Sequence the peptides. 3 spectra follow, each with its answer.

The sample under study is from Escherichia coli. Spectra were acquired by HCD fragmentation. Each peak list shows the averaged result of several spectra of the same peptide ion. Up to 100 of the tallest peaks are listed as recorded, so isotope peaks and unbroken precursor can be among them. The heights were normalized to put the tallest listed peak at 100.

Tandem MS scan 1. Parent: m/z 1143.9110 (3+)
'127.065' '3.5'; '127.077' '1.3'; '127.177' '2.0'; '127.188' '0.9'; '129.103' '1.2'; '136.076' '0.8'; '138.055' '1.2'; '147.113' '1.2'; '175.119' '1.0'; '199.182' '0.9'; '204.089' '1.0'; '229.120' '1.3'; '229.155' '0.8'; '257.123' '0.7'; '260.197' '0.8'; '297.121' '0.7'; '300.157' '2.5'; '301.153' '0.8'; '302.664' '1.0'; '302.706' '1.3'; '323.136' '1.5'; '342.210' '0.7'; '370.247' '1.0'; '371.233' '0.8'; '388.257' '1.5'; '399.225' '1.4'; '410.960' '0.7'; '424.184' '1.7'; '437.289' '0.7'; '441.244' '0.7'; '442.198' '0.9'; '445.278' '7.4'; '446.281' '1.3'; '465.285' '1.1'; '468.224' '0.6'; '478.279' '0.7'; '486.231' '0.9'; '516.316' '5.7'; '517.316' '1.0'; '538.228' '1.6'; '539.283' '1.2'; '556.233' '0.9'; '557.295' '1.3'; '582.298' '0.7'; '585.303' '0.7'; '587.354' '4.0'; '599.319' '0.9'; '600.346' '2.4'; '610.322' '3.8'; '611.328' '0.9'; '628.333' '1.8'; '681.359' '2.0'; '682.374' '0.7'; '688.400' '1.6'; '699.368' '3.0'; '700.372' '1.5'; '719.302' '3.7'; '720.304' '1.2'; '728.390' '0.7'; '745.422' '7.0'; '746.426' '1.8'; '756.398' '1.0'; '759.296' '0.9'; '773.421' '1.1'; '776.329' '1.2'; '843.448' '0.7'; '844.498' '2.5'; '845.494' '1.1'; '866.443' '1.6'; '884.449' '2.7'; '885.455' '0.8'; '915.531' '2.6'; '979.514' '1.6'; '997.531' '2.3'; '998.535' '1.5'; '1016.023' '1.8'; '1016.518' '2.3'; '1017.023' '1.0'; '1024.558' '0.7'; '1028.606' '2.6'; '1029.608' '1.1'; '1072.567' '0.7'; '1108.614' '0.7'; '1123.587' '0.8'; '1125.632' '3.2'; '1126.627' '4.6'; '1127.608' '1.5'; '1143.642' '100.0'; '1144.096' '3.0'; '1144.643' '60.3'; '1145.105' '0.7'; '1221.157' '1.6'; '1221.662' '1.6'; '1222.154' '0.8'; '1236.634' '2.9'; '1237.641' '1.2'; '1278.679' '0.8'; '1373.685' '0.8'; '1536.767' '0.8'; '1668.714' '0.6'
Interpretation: E[-18.0106]TQTNYGVNPVTLPAVNIYHPDSSIHPGGLTR [fairly confident]
Annotation: 136.076 imm. Y, 175.119 y(1), 323.136 b(3)-18, 371.233 y(3)-18, 424.184 b(4)-18, 442.198 b(4), 538.228 b(5)-18, 556.233 b(5), 600.346 y(6), 719.302 b(6), 720.304 b(6) isotope, 759.296 b(7)-17, 776.329 b(7), 1016.023 y(19)^2, 1016.518 y(19)^2 isotope, 1017.023 y(19)^2 2nd isotope, 1024.558 y(10), 1072.567 y(20)^2, 1221.157 y(23)^2, 1221.662 y(23)^2 isotope, 1222.154 y(23)^2 2nd isotope, 1236.634 y(12), 1237.641 y(12) isotope, 1373.685 y(13), 1536.767 y(14)

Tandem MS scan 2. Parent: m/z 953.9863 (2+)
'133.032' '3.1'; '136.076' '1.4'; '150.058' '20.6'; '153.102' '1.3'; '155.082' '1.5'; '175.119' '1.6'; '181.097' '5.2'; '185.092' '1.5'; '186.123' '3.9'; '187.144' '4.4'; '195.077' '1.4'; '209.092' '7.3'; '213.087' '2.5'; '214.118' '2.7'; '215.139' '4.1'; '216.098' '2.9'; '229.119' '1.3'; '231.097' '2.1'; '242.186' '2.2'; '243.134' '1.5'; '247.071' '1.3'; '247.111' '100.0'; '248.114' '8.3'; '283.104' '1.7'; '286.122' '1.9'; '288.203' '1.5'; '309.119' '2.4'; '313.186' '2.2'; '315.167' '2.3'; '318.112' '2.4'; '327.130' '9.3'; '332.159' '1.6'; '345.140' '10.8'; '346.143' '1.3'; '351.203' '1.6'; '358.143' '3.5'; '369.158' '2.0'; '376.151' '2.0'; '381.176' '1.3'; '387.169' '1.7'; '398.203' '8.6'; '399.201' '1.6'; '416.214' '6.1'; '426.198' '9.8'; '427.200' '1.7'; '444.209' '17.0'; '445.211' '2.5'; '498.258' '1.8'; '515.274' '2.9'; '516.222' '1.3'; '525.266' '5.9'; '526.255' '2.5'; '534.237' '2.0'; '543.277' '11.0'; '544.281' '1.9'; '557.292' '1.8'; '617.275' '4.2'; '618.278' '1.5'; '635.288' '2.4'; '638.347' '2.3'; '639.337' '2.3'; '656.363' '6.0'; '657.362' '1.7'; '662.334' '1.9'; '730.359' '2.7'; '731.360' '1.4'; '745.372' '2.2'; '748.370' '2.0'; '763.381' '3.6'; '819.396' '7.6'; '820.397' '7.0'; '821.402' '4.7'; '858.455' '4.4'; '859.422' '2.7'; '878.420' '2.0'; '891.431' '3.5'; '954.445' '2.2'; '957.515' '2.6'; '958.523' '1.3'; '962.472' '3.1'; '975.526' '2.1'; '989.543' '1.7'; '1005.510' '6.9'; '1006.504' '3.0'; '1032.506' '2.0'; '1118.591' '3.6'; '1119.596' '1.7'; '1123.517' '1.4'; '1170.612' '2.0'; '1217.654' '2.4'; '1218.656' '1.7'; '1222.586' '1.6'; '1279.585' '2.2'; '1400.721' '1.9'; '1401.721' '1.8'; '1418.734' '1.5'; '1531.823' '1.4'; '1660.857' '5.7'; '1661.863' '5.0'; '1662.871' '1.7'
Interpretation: ETNVVLKPGMTFTIEPM [confident]
Annotation: 150.058 y(1), 155.082 int. PG, 186.123 int. NV-28, 187.144 int. TI-28, 213.087 b(2)-18, 214.118 int. NV, 215.139 int. TI, 216.098 int. TN, 231.097 b(2), 242.186 int. LK, 243.134 int. IE, 247.111 y(2), 248.114 y(2) isotope, 286.122 int. PGM, 313.186 int. NVV, 315.167 int. TNV, 327.130 b(3)-18, 345.140 b(3), 346.143 b(3) isotope, 358.143 y(3)-18, 376.151 y(3), 387.169 int. PGMT, 416.214 a(4), 426.198 b(4)-18, 427.200 b(4)-18 isotope, 444.209 b(4), 445.211 b(4) isotope, 525.266 b(5)-18, 526.255 b(5)-17, 534.237 int. PGMTF, 543.277 b(5), 544.281 b(5) isotope, 635.288 int. PGMTFT, 638.347 b(6)-18, 639.337 b(6)-17, 656.363 b(6), 657.362 b(6) isotope, 1123.517 y(10), 1170.612 b(11), 1400.721 b(13)-18, 1401.721 b(13)-18 isotope, 1418.734 b(13), 1531.823 b(14), 1660.857 b(15), 1661.863 b(15) isotope, 1662.871 b(15) 2nd isotope

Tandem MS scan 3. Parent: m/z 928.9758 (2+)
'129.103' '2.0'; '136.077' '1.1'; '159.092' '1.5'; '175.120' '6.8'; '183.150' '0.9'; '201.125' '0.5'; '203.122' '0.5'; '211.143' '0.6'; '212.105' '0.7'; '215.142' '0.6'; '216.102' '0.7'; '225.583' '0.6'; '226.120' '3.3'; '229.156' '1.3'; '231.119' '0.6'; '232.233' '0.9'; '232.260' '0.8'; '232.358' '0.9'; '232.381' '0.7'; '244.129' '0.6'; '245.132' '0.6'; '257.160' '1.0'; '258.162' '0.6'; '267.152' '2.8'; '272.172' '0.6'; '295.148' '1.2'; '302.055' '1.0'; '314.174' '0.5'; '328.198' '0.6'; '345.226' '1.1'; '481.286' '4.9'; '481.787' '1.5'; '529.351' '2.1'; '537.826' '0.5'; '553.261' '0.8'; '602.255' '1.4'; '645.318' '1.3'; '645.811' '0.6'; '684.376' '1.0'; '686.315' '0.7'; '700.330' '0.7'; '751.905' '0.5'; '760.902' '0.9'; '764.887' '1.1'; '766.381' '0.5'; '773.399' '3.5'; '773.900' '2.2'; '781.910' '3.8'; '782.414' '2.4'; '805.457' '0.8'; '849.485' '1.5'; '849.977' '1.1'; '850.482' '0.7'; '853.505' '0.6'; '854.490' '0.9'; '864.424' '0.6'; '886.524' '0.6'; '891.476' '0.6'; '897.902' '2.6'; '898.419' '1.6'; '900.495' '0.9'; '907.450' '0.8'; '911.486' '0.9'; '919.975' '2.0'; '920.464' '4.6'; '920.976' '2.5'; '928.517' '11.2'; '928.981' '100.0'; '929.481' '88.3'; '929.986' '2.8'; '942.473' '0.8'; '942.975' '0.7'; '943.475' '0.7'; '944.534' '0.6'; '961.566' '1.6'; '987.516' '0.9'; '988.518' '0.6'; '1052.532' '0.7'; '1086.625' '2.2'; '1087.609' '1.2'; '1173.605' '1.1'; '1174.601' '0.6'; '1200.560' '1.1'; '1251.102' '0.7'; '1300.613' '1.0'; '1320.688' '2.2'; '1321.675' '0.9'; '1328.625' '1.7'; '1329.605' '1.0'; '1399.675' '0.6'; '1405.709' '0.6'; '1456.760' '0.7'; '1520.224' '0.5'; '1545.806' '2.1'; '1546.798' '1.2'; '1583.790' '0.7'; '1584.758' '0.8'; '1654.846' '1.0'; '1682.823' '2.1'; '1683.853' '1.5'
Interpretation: FFPQFNDRFEAIAVR [confident]
Annotation: 175.120 y(1), 226.120 int. PQ, 245.132 int. FP, 257.160 y(2)-17, 267.152 a(2), 295.148 b(2), 314.174 int. EAI, 328.198 y(3)-17, 345.226 y(3), 481.286 y(8)^2, 481.787 y(8)^2 isotope, 529.351 y(5), 602.255 int. PQFND, 700.330 b(11)^2, 773.399 y(13)-17^2, 773.900 y(13)-17^2 isotope, 781.910 y(13)^2, 782.414 y(13)^2 isotope, 805.457 y(7), 919.975 prec-18^2, 920.464 prec-17^2, 920.976 prec-17^2 isotope, 928.981 prec^2, 929.481 prec^2 isotope, 929.986 prec^2 2nd isotope, 944.534 y(8)-17, 961.566 y(8), 1052.532 b(8), 1173.605 y(10)-17, 1174.601 y(10)-17 isotope, 1300.613 a(10), 1320.688 y(11)-17, 1321.675 y(11)-17 isotope, 1328.625 b(10), 1399.675 b(11), 1545.806 y(13)-17, 1546.798 y(13)-17 isotope, 1583.790 b(13), 1654.846 a(14), 1682.823 b(14), 1683.853 b(14) isotope